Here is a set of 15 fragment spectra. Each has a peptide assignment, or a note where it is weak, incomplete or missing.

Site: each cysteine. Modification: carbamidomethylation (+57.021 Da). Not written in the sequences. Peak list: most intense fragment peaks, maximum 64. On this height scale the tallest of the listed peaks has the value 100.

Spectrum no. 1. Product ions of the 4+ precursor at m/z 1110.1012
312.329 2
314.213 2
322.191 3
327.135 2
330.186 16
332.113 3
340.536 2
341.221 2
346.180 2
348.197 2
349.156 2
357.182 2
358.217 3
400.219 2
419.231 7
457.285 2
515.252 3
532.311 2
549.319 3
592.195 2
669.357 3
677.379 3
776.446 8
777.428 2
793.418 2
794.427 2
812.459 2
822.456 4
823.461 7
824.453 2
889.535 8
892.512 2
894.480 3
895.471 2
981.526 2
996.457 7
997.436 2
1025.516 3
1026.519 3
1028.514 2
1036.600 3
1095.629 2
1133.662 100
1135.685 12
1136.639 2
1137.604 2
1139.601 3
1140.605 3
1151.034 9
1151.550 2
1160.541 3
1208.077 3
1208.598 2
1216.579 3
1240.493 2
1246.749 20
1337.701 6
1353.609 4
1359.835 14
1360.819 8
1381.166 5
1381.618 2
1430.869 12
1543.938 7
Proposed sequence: no peptide assigned

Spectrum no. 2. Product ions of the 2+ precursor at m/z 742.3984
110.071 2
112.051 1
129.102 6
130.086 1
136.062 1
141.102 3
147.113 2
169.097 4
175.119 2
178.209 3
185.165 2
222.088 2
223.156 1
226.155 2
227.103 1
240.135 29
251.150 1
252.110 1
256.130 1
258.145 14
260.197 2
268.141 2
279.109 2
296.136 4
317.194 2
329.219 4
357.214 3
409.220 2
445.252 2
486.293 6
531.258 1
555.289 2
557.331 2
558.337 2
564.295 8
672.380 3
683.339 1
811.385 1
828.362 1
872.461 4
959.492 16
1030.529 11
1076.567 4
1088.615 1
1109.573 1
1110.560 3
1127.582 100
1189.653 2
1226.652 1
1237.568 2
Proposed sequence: no reliable match

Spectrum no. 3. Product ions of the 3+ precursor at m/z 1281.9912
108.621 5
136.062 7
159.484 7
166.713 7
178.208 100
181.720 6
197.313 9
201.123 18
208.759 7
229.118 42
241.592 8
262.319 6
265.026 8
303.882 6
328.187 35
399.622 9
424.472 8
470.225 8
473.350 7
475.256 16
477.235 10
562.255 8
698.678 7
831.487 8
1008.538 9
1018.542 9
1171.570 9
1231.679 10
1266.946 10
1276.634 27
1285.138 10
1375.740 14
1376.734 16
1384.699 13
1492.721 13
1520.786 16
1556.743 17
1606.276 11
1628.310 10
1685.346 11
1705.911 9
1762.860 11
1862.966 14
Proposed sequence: none found

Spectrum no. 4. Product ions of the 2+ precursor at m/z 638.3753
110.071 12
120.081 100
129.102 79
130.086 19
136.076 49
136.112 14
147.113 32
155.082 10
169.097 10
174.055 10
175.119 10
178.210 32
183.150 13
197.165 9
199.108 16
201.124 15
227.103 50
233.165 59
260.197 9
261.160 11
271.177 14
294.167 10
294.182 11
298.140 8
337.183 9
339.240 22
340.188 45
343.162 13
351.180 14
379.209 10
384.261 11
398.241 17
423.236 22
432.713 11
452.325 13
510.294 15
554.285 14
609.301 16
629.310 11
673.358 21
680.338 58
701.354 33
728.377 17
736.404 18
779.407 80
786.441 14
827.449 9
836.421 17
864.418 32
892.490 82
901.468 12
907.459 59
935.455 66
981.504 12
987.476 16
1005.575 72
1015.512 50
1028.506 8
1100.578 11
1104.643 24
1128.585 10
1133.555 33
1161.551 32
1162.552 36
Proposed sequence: unidentified

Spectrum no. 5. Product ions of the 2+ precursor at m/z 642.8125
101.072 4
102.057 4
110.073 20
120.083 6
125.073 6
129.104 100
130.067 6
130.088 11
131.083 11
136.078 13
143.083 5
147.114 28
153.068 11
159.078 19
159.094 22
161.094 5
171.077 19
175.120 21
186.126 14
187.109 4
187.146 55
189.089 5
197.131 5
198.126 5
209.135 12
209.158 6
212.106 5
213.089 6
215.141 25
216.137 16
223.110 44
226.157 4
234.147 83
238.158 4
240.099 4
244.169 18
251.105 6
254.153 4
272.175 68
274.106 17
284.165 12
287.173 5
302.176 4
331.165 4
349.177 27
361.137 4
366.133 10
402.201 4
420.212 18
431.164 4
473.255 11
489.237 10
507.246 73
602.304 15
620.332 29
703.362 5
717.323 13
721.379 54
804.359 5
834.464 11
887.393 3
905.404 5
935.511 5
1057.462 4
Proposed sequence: WVCFALSADSK isolated at M+1
Probability correct: 99%
Other possibilities: none
Fragment annotation:
* 120.08 = imm. F
* 129.10 = y1-18
* 130.09 = y1-17
* 147.11 = y1
* 159.09 = imm. W
* 216.14 = y2-18
* 234.15 = y2
* 274.11 = int. SAD
* 331.17 = y3-18
* 349.18 = y3
* 361.14 = int. SADS
* 402.20 = y4-18
* 420.21 = y4
* 489.24 = y5-18
* 507.25 = y5
* 620.33 = y6

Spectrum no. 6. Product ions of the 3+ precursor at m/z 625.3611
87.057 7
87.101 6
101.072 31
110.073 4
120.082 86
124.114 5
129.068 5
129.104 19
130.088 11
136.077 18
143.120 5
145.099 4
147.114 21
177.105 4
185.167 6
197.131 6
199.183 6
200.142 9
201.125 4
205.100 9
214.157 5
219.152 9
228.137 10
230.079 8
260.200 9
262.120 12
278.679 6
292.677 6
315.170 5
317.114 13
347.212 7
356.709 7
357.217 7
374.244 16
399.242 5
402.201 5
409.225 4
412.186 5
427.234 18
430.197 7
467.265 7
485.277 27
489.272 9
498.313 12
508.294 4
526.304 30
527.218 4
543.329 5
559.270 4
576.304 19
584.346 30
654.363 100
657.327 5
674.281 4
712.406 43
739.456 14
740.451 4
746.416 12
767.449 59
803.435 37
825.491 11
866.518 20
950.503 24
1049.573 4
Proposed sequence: no peptide assigned

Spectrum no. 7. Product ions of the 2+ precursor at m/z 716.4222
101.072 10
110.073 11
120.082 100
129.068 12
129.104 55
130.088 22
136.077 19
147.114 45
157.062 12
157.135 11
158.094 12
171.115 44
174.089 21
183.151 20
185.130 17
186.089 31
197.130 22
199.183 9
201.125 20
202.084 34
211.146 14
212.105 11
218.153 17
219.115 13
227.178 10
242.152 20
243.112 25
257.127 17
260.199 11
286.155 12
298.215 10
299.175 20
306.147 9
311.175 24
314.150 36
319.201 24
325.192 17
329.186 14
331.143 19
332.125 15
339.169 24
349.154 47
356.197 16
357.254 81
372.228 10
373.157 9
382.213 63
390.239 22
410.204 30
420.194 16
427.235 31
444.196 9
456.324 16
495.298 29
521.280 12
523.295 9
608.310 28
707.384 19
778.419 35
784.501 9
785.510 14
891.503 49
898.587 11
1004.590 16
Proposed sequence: [Acetyl]-KEKLIDAFLNAK
Probability correct: 98%
Other possibilities: none
Fragment annotation:
* 120.08 = imm. F
* 129.10 = y1-18
* 130.09 = y1-17
* 147.11 = y1
* 171.12 = b1
* 201.13 = y2-17
* 218.15 = y2
* 299.18 = int. LNA
* 778.42 = y7
* 891.50 = y8
* 1004.59 = y9

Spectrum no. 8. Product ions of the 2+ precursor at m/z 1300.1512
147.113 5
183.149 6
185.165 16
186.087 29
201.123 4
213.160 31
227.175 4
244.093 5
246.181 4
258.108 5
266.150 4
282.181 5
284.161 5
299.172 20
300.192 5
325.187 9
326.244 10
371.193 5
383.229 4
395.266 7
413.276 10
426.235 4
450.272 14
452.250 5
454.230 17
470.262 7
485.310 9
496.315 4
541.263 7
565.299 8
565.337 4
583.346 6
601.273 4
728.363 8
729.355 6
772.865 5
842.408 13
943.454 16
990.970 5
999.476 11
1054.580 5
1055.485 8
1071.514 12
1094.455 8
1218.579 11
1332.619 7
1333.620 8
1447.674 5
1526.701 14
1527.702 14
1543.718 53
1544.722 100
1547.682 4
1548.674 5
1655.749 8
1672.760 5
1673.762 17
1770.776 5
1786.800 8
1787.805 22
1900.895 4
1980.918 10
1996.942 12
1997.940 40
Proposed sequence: no reliable match

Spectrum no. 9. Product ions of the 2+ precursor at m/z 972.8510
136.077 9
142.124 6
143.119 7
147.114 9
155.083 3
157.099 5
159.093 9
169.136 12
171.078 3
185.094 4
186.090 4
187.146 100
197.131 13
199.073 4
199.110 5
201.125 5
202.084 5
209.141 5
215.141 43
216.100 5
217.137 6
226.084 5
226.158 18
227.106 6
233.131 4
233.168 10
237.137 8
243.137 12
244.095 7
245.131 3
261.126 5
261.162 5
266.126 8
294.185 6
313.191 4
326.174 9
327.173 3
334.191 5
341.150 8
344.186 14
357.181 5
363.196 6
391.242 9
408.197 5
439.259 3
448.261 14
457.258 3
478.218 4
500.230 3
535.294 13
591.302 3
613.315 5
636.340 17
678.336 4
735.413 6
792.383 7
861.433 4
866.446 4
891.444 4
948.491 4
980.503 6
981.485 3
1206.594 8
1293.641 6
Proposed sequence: unknown

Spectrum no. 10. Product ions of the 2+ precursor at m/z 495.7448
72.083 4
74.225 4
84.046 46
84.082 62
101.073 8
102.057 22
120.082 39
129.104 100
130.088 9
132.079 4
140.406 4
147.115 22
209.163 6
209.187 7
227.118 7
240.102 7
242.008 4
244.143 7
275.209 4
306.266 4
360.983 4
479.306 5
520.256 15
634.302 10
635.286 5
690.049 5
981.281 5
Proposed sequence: no peptide assigned

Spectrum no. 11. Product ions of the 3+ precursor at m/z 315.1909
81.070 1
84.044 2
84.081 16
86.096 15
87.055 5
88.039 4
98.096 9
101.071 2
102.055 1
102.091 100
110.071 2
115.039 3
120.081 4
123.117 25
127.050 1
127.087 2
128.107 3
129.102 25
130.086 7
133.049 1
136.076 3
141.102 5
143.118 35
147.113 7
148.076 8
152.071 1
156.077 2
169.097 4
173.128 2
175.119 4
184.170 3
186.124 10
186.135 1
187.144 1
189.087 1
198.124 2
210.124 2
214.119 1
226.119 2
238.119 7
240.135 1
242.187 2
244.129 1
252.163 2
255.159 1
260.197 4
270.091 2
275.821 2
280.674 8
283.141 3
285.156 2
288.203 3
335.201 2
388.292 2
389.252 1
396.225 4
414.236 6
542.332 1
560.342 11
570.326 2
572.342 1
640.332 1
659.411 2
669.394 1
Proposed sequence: none found

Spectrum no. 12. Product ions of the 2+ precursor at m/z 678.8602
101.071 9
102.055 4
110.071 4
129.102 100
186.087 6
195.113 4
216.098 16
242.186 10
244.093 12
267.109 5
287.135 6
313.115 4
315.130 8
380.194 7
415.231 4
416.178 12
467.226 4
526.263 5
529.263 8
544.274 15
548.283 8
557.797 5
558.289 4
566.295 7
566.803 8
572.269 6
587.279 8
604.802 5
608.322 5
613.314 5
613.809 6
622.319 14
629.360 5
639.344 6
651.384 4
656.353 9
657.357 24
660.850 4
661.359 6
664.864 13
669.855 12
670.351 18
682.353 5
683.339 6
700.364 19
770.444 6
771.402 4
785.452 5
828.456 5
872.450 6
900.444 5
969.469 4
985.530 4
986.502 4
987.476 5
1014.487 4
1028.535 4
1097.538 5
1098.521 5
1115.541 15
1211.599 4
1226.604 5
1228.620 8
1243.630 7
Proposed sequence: no reliable match

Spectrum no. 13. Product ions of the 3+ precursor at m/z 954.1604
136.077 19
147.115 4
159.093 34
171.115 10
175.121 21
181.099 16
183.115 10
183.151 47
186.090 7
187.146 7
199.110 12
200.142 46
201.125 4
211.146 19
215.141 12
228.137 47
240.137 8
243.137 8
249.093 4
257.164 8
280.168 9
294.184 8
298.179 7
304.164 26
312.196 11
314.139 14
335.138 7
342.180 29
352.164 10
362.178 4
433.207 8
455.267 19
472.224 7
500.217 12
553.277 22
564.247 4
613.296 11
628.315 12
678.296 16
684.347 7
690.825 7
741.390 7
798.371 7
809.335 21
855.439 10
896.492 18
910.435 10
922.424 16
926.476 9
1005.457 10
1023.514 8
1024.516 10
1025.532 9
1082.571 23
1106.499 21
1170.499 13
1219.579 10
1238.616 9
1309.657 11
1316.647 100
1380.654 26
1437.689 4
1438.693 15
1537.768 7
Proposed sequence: NLNLKPTDWIAGGVPLTM[Oxidation]LMNMEER isolated at M+1
Probability correct: 99%
Other possibilities: none
Fragment annotation:
* 159.09 = imm. W
* 171.12 = int. PT-28
* 175.12 = y1
* 181.10 = int. PT-18
* 183.15 = int. PL-28
* 186.09 = int. AGG
* 187.15 = int. LT-28
* 199.11 = int. PT
* 200.14 = a2
* 211.15 = int. PL
* 215.14 = int. LT
* 228.14 = b2
* 249.09 = int. TM[Oxidation]
* 294.18 = int. PLT-18
* 304.16 = y2
* 312.20 = int. PLT
* 314.14 = int. PTD
* 342.18 = b3
* 362.18 = int. LTM[Oxidation]
* 433.21 = y3
* 455.27 = b4
* 500.22 = int. PTDW
* 564.25 = y4
* 613.30 = int. PTDWI
* 678.30 = y5
* 684.35 = int. PTDWIA
* 690.83 = y11^2+
* 809.34 = y6
* 896.49 = b8
* 922.42 = y7
* 1005.46 = y8-64
* 1082.57 = b9
* 1106.50 = y9-64
* 1170.50 = y9
* 1219.58 = y10-64
* 1316.65 = y23^2+
* 1380.65 = y11

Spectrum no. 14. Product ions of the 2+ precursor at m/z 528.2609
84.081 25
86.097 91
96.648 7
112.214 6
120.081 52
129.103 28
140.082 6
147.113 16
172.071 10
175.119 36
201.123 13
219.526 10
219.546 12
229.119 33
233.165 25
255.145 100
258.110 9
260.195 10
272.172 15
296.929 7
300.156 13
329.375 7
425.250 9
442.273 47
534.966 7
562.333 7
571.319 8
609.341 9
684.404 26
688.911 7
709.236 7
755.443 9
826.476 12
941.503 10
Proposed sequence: none found

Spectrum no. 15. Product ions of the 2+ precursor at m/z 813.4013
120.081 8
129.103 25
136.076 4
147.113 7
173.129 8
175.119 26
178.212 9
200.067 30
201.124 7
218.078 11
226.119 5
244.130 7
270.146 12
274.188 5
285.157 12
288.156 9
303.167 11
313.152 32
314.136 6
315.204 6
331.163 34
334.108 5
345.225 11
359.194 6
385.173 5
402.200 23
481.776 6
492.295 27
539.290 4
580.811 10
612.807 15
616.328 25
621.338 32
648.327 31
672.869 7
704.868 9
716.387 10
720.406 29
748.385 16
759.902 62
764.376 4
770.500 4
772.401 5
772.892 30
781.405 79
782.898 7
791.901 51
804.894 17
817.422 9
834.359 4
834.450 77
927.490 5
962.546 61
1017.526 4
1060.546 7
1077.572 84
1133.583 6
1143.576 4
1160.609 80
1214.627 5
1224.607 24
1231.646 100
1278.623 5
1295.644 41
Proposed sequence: [Acetyl]-SSIAM[Oxidation]DKNVEFAVR isolated at M+1
Probability correct: 90%
Other possibilities: none
Fragment annotation:
* 120.08 = imm. F
* 175.12 = y1
* 274.19 = y2
* 334.11 = int. AM[Oxidation]D
* 345.23 = y3
* 481.78 = y8^2+
* 492.30 = y4
* 539.29 = y9^2+
* 580.81 = y10-64^2+
* 612.81 = y10^2+
* 616.33 = y11-64^2+
* 621.34 = y5
* 648.33 = y11^2+
* 672.87 = y12-64^2+
* 704.87 = y12^2+
* 716.39 = y13-64^2+
* 720.41 = y6
* 748.39 = y13^2+
* 817.42 = y7-17
* 834.45 = y7
* 962.55 = y8
* 1060.55 = y9-17
* 1077.57 = y9
* 1160.61 = y10-64
* 1224.61 = y10
* 1231.65 = y11-64
* 1278.62 = y11-17
* 1295.64 = y11

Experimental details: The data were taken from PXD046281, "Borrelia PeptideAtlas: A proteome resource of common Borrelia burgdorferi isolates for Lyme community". Species: Borreliella burgdorferi.